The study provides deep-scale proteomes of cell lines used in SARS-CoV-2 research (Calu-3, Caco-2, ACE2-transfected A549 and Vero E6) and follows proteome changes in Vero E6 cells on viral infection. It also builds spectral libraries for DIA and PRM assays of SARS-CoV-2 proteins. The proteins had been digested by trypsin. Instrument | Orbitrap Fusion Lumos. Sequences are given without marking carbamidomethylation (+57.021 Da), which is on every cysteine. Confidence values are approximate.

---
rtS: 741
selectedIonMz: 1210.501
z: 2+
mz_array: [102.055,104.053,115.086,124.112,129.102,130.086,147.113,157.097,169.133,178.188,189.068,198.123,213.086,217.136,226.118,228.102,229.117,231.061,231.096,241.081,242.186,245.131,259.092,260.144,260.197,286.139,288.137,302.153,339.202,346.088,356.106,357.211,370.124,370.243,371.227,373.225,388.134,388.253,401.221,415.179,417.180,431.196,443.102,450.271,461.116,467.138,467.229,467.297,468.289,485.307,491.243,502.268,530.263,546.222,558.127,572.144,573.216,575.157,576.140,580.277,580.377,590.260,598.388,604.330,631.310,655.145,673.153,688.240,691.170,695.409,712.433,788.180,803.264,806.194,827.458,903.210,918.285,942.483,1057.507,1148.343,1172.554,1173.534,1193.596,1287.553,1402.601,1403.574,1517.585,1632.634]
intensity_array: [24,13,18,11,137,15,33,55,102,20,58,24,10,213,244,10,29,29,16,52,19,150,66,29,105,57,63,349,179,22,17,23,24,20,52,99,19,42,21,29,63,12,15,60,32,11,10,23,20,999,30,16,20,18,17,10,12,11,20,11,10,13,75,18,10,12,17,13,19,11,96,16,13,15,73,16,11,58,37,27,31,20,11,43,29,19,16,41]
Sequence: IMGVEEEDDDDDDDDNLPQLK
Estimated probability: 99%
Next best: none found
Modified residues: none
Formula: C97H150N24O46S
Backbone bonds with an ion: 17 of 20
Measured neutral mass: 2418.987 Da
Stretches of unproven order: I1-M2
Assigned peaks: 147.113 y1 +K, 260.197 y2 +L, 388.253 y3 +Q, 485.307 y4 +P, 598.388 y5 +L, 712.433 y6 +N, 827.458 y7 +D, 942.483 y8 +D, 1057.507 y9 +D, 1172.554 y10 +D, 1287.553 y11 +D, 1402.601 y12 +D, 1632.634 y14 +DD, 245.131 b2 +IM, 302.153 b3 +G, 401.221 b4 +V, 530.263 b5 +E, 129.102 y1-18, 130.086 y1-17, 242.186 y2-18, 370.243 y3-18, 371.227 y3-17, 467.297 y4-18, 468.289 y4-17, 695.409 y6-17, 217.136 a2, 373.225 a4, 502.268 a5, 157.097 internal-GV, 189.068 internal-MG, 198.123 internal-PQ-28, 226.118 internal-PQ, 229.117 internal-VE, 231.061 internal-DD, 231.096 internal-EE-28, 241.081 internal-EE-18, 259.092 internal-EE, 286.139 internal-GVE, 288.137 internal-MGV, 339.202 internal-LPQ, 346.088 internal-DDD, 370.124 internal-EEE-18, 388.134 internal-EEE, 415.179 internal-GVEE, 417.180 internal-MGVE, 461.116 internal-DDDD, 102.055 imm(E), 104.053 imm(M)